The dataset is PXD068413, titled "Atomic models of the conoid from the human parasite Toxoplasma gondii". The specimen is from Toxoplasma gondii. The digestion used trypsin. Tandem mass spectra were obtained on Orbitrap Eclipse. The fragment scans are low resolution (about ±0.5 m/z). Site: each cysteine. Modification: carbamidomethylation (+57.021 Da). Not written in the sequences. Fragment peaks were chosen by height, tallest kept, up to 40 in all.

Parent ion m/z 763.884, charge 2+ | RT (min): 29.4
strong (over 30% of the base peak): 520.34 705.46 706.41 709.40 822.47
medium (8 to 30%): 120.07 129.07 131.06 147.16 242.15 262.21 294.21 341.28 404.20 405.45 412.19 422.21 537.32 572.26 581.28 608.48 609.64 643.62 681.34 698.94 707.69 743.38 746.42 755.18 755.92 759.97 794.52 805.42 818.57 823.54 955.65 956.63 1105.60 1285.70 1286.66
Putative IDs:
* LQSNEHLPADQFK [very high, 99%]
Modified residues: none
Precursor neutral mass: 1525.753 Da
Residues the ladder does not order: S3-E5
Ions assigned:
mz,ion
147.16,y1
294.21,y2
422.21,y3
537.32,y4
608.48,y5
705.46,y6
818.57,y7
955.65,y8
1285.70,y11
643.62,y11^2
707.69,y12^2
242.15,b2
572.26,b5
709.40,b6
822.47,b7
1105.60,b10
129.07,y1-18
404.20,y3-18
520.34,y4-17
805.42,b7-17
794.52,a7
755.18,p-18^2
120.07,imm. F
706.41,y6 iso1
823.54,b7 iso1
956.63,y8 iso1
1286.66,y11 iso1